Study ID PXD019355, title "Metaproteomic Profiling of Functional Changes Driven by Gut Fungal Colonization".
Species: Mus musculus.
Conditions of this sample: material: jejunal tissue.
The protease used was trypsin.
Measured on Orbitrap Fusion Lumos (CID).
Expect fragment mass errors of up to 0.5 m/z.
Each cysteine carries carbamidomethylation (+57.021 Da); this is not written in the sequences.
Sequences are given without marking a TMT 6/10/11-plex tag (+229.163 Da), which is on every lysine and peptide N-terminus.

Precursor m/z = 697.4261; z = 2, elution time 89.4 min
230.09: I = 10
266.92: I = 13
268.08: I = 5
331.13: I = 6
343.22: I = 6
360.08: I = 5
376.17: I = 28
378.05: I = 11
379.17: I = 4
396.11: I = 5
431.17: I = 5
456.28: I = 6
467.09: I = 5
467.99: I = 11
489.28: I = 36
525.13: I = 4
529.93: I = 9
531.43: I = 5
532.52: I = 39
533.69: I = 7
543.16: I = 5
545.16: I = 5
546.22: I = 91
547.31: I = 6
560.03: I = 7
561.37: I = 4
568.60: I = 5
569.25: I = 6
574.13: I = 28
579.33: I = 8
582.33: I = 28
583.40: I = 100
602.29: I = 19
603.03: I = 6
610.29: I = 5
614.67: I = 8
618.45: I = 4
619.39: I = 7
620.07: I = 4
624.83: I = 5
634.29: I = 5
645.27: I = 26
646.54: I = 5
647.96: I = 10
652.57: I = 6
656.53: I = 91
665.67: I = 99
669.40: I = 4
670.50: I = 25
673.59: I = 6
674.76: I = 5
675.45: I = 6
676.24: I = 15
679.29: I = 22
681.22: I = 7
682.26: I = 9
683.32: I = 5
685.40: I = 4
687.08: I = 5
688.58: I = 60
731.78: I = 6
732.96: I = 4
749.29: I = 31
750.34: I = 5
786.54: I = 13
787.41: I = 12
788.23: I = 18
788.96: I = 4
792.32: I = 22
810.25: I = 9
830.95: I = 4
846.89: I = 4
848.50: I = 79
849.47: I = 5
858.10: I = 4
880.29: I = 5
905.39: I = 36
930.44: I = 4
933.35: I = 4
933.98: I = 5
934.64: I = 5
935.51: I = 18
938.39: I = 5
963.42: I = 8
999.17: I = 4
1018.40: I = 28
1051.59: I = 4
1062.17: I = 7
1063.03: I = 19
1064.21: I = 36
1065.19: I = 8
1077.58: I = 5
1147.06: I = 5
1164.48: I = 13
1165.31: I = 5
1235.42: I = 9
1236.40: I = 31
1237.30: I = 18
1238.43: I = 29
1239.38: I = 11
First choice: SNDVFILK, probability 99%
PTMs: only the fixed ones
Calculated mass: 1392.8382 Da
Mass error: -0.4 ppm
Intensity explained: 32%
Bonds covered: 7 of 7
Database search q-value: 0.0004
Protein's organism: Mus musculus
Measured neutral mass: 1392.838 Da
Termini: one end was not made by the enzyme
Ions assigned: b3 at 546.22, y5 at 848.50, prec-H2O++ at 688.58, y2 at 489.28, b6 at 905.39, y4 at 749.29, b7 at 1018.40, y1 at 376.17, b4 at 645.27, b5 at 792.32, y3 at 602.29, y6 at 963.42, b3 iso1 at 547.31, y5 iso1 at 849.47, b2 at 431.17, y7 at 1077.58, y4 iso1 at 750.34